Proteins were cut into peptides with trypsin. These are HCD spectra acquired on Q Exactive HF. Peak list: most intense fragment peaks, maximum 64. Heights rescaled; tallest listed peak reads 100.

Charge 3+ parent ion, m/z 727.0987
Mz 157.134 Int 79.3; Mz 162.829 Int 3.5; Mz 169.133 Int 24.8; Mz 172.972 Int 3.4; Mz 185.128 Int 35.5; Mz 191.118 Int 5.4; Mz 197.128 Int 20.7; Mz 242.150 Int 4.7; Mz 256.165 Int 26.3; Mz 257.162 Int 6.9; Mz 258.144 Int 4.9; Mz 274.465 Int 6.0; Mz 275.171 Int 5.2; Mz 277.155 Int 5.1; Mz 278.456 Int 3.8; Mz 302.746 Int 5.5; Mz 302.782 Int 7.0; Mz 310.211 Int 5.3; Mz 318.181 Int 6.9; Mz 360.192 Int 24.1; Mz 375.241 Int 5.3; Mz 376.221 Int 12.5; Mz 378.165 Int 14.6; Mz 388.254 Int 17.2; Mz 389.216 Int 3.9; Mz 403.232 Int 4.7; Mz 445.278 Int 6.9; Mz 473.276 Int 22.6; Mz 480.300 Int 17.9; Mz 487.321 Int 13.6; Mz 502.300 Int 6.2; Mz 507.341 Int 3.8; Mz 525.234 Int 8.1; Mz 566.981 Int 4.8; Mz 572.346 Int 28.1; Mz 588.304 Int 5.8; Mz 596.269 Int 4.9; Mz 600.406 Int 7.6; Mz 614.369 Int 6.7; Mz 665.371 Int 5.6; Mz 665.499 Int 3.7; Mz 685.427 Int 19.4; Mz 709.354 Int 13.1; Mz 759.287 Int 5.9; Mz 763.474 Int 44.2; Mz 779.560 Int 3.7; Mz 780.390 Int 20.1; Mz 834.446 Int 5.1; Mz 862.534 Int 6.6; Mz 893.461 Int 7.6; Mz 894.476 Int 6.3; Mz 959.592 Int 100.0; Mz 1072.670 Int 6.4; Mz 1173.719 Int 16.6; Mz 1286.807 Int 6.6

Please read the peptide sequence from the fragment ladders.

The precursor, m/z 727.0987 with charge state 3+, has neutral mass 2178.274 Da.

y fragments, read from the C-terminus, starting with one water and one proton (19.018):
y2 275.171: +256.153 = tentatively K + Q, order unknown
y3 388.254: +113.083 = L/I
y4 487.321: +99.067 = V
y5 600.406: +113.085 = L/I
y6 763.474: +163.068 = Y
y7 862.534: +99.060 = V
y8 959.592: +97.058 = P
y9 1072.670: +113.078 = L/I
y10 1173.719: +101.049 = T
y11 1286.807: +113.088 = L/I
How far from the last y ion to MH+? 892.47 = a gap, left open

b ions: N-terminus first, starting mass one proton (1.007):
b2 185.128: +184.121 = tentatively A + L/I, order unknown
b3 256.165: +71.037 = A
b4 403.232: +147.067 = F
b5 502.300: +99.068 = V
b6 665.371: +163.071 = Y
b7 780.390: +115.019 = D
b8 893.461: +113.071 = L/I

Sequence with mass gaps: [184.121]AFVYDLLTLPVYLVL[256.153]. I and L are not distinguished.

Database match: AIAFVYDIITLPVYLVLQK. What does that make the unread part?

- AI: calculated 184.121, observed 184.121
- QK: calculated 256.154, observed 256.153
The whole peptide comes to 2178.270 Da, against 2178.274 measured.

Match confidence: 99%
Interpreted peaks:
157.134  a2
169.133  internal-PV-CO
185.128  b2
197.128  internal-PV
242.150  internal-LQ
256.165  b3
257.162  y2-H2O
258.144  y2-NH3
275.171  y2
277.155  internal-YL
310.211  internal-LPV
318.181  internal-AFV
360.192  internal-PVY
376.221  internal-VYL
378.165  internal-VYD
388.254  y3
403.232  b4
473.276  internal-LPVY
480.300  y8 2+
487.321  y4
502.300  b5
525.234  internal-FVYD
572.346  internal-PVYLV
600.406  y5
665.371  b6
685.427  internal-PVYLVL
763.474  y6
780.390  b7
862.534  y7
893.461  b8
959.592  y8
1072.670  y9
1173.719  y10
1286.807  y11